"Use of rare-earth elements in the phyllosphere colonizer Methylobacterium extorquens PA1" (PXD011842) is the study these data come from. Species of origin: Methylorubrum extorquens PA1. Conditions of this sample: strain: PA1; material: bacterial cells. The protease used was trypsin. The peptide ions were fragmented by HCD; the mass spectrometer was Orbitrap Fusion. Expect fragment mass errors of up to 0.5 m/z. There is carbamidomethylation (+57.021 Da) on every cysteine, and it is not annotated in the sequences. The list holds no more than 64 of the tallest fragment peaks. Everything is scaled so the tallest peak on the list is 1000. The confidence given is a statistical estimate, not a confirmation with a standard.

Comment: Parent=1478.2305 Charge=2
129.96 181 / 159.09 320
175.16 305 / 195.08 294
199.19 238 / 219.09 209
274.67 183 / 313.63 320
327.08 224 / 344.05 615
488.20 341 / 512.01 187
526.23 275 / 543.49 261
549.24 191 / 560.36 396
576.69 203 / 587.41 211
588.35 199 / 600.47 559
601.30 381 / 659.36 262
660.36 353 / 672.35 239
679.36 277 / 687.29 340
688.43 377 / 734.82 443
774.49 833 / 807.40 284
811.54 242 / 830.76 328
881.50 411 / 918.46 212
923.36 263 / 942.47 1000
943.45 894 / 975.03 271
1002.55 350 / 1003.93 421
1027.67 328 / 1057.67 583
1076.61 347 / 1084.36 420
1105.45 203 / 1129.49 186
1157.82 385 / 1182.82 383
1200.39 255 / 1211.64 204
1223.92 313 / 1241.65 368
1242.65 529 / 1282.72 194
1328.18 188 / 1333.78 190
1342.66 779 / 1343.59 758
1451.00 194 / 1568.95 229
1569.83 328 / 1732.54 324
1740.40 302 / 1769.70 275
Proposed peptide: GADWEPFVVTDGLLITGQNPASSGPAAER
Certainty: very likely, 90%
Formula: C130H199N35O44
Theoretical neutral mass: 2954.4410 Da
Mass error: +1.8 ppm
Matched intensity: 30%
Neutral mass: 2954.446 Da
Residues the ladder does not order: G1-V8, V9-L13, G17-N19, P20-A21, P25-E28
Peaks accounted for: immonium W (159.09), y1 (175.16), y5-NH3 (526.23), y5 (543.49), y6 (600.47), y7 (687.29), y8 (774.49), y19-H2O++ (918.46), y10 (942.47), y21++ (1027.67), y13 (1241.65), y14 (1342.66), y14 13C (1343.59), y16 (1568.95)